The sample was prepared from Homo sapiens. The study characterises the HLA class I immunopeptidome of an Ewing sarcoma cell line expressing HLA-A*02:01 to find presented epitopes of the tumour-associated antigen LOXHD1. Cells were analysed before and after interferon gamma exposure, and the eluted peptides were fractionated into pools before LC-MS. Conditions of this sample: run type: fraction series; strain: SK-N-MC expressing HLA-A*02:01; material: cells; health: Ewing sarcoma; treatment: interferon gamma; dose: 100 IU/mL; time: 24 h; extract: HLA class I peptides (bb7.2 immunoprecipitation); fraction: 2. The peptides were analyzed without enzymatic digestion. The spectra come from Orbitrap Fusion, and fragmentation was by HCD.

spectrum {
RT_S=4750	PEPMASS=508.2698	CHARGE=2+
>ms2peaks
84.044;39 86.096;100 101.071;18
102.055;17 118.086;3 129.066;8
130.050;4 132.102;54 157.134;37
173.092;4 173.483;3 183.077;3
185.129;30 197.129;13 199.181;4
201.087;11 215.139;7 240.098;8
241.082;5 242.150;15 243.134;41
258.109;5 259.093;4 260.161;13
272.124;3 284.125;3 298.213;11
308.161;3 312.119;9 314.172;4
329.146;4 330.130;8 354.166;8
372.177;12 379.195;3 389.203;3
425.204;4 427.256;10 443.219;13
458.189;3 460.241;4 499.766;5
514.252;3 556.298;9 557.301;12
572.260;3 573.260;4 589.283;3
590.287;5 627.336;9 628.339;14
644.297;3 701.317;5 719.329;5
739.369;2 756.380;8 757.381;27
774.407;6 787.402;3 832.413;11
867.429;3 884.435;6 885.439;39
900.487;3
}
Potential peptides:
* ALLEEAEQL (99%)
Precursor mass error: +1.7 ppm
Explained intensity: 70%
Bonds covered: 7 of 8
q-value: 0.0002
From protein: T-complex protein 1 subunit epsilon (CCT5, P48643)
Taxon: Homo sapiens
Stretches of unproven order: A1-L2
Peak identities:
- imm(L/I), 86.096
- y1, 132.102
- y2-NH3, 243.134
- imm(E-H2O), 84.044
- a2, 157.134
- b2, 185.129
- imm(Q), 101.071
- imm(E), 102.055
- y2-H2O, 242.150
- y2, 260.161
- y4-NH3, 443.219
- y3-NH3, 372.177
- EA internal, 201.087
- b3, 298.213
- b4, 427.256
- b6, 627.336
- b5, 556.298
- EEA-H2O internal, 312.119
- b7, 756.380
- EEA internal, 330.130
- EQ-H2O internal, 240.098
- b8, 884.435
- EQ internal, 258.109
- EE-H2O internal, 241.082
- EE internal, 259.093
- AEQ internal, 329.146
- EA-CO internal, 173.092
- y4, 460.241
- y5, 589.283
- y5-NH3, 572.260
- y3, 389.203
- EA-H2O internal, 183.077
- EAEQ internal, 458.189